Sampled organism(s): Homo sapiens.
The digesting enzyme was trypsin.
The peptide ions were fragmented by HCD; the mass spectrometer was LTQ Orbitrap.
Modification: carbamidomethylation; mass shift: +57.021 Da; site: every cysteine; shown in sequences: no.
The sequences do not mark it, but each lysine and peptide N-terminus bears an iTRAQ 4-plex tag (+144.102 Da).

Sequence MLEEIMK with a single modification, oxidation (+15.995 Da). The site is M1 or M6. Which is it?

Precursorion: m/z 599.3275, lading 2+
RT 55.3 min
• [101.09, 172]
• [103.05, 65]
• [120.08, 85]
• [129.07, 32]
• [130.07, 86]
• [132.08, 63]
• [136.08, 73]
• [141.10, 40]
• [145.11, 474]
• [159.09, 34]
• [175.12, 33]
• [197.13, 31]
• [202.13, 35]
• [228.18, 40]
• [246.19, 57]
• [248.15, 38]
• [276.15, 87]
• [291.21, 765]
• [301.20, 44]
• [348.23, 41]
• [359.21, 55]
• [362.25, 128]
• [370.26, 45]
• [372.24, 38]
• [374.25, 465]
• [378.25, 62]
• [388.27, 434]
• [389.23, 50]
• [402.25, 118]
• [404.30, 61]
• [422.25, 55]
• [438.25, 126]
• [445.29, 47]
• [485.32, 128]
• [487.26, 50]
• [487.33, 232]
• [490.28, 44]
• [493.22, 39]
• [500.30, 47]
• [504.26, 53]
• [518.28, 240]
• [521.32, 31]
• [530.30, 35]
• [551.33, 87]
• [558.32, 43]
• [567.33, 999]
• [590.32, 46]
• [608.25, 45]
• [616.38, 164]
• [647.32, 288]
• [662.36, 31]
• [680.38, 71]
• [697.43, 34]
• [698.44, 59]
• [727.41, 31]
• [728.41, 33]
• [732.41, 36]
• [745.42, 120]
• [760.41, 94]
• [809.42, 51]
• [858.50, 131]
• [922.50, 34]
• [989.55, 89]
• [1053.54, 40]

The ion evidence from y_2 at 438.25, b_3 at 518.28 and b_4 at 647.32 matches a modified M6 and not a modification on M1. The modification sits at M6, so the peptide is MLEEIM[Oxidation]K.

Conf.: secure
Ions assigned:
mz,ion
145.11,intact tag
248.15,a_1
276.15,b_1
291.21,y_1
374.25,y_2-CH4SO
389.23,b_2
438.25,y_2
487.33,y_3-CH4SO
490.28,a_3
518.28,b_3
551.33,y_3
567.33,parent-CH4SO++
590.32,parent-H2O++
616.38,y_4-CH4SO
647.32,b_4
662.36,y_4-H2O
680.38,y_4
732.41,a_5
745.42,y_5-CH4SO
760.41,b_5
809.42,y_5
858.50,y_6-CH4SO
922.50,y_6